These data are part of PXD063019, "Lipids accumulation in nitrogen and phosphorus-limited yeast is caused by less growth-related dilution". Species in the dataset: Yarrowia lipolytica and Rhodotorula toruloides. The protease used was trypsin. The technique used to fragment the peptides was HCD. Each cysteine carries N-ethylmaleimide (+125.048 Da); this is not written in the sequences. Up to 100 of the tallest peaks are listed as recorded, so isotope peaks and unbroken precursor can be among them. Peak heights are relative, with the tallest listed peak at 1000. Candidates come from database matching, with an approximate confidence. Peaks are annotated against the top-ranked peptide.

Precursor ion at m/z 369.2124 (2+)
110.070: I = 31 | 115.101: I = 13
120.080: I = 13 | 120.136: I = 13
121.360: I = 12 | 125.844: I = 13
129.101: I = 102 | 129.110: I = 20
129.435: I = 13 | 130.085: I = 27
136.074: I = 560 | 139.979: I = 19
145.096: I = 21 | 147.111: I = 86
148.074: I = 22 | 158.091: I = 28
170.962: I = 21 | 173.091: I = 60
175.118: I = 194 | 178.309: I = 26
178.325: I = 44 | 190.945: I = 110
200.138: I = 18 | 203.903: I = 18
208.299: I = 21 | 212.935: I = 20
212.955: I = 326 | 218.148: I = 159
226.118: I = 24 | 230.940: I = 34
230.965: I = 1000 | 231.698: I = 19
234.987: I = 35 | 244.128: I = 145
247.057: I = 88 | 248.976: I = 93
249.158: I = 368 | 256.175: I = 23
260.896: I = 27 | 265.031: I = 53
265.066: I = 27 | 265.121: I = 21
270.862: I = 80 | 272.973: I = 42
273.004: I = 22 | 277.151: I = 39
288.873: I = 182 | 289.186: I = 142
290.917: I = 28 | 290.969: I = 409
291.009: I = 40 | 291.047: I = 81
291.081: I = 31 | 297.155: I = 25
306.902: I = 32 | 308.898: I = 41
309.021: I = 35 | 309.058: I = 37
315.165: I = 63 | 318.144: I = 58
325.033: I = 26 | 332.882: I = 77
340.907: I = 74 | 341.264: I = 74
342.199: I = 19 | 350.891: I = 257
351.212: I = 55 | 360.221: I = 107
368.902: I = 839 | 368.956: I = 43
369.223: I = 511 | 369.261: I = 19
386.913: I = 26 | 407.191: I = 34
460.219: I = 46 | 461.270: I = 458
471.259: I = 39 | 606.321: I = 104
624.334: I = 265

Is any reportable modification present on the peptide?
No.

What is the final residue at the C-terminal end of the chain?
K = lysine.

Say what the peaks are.
147.11 is y1, 218.15 is y2, 289.19 is y3, 360.22 is y4, 461.27 is y5, 624.33 is y6, 277.15 is b2, 129.10 is y1-H2O, 130.09 is y1-NH3, 200.14 is y2-H2O, 606.32 is y6-H2O, 249.16 is a2, 226.12 is internal TAA-H2O, 244.13 is internal TAA, 315.17 is internal TAAA, 407.19 is internal YTAA, 136.07 is imm. Y

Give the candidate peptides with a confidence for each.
{"LYTAAAK": "98%"}

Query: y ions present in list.
y1, y2, y3, y4, y5 and y6.

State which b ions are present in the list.
b2.